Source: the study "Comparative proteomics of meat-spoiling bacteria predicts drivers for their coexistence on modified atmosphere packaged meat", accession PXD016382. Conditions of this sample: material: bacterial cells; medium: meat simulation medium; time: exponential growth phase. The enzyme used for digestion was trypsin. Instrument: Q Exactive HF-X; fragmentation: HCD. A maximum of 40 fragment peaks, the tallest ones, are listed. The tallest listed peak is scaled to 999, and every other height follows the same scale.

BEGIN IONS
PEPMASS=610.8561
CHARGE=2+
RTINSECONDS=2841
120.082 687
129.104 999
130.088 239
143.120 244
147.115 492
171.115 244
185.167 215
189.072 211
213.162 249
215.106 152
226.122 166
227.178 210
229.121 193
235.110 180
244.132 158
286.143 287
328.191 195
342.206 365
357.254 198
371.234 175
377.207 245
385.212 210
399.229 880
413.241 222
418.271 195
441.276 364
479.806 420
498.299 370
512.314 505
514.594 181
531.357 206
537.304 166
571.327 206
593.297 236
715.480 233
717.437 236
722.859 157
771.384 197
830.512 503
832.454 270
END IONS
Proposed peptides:
#1 FDKDAIIASLK	confident
Mods: none
Chemical formula: C56H93N13O17
Calculated mass: 1219.6812 Da
Intensity explained: 35%
Backbone bonds with an ion: 6 of 10
Observed mass: 1219.698 Da
Order not shown by the fragments: F1-D2, A5-I6, A8-L10
Matched peaks:
- 129.104: y1-H2O
- 120.082: immonium F
- 830.512: y8
- 147.115: y1
- 479.806: y9++
- 130.088: y1-NH3
- 715.480: y7
- 531.357: y5
- 418.271: y4
- 235.110: a2